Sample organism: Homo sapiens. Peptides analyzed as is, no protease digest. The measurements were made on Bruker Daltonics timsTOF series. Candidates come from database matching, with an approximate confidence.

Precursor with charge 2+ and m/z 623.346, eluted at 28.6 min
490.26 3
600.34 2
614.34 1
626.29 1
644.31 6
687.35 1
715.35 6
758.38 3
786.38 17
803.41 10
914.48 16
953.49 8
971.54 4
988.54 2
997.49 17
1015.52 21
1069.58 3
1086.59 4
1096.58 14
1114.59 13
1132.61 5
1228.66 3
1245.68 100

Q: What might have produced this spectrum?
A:
  RTWAEAAKTVL	99%

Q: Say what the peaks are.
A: precursor = 1245.68; b9 = 1015.52; b7 = 786.38; b8 = 914.48; b10-H2O = 1096.58; b10 = 1114.59; b6 = 715.35; b5 = 644.31; a10 = 1086.59; a7 = 758.38; y9 = 988.54; a6 = 687.35; precursor-H2O^2+ = 614.34; b5-H2O = 626.29

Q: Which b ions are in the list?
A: b5, b6, b7, b8, b9 and b10.